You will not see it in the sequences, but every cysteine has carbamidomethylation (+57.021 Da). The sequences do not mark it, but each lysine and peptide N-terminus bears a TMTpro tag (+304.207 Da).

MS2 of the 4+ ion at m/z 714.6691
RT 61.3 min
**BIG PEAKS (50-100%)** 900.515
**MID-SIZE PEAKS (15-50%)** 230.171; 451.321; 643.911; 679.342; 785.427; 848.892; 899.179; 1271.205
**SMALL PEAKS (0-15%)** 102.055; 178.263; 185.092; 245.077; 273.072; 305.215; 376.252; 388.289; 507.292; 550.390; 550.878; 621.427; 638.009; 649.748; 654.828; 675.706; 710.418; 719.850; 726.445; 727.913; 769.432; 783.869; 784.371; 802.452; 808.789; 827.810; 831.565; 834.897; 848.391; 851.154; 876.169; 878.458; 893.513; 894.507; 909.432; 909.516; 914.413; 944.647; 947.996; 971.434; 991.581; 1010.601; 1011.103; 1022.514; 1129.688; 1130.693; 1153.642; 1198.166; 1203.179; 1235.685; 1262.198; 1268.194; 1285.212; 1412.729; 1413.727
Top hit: AMGDTEIKDGERLPLAVK (99%)
Mods: only the fixed ones | Elemental formula: C107[13C]21H218N26[15N]6O37S | Precursor error: +2.3 ppm | Intensity explained: 42% | Bond coverage: 13 of 17 | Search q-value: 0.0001 | Protein match: Coatomer subunit beta' (Copb2, O55029) | Position in protein: 329-346 | Protein's organism: Mus musculus | Observed mass: 2854.647 Da
Interpreted peaks: y(9)^2+ 643.911; b(9)^2+ 785.427; b(4) 679.342; y(1) 451.321; y(14)^3+ 726.445; y(5) 831.565; y(3) 621.427; b(12)^3+ 638.009; b(6) 909.432; b(1) 376.252; tag ion 305.215; y(2) 550.390; b(8)^2+ 727.913; y(7)^2+ 550.878; b(12)-17^2+ 947.996; y(12)^3+ 649.748; b(11)^2+ 878.458; y(6) 944.647; imm(E) 102.055; b(2) 507.292; b(13)^3+ 675.706; b(16)^3+ 769.432; b(7) 1022.514; b(17)^3+ 802.452; b(17)^2+ 1203.179; b(16)^2+ 1153.642; precursor-17^4+ 710.418

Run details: Sample organism: Mus musculus. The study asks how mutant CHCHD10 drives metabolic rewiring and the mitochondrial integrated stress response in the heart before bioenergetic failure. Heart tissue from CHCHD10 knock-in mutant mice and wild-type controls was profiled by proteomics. The sample was digested using trypsin. Peptides were fragmented with HCD and the spectra were recorded on Orbitrap Fusion Lumos.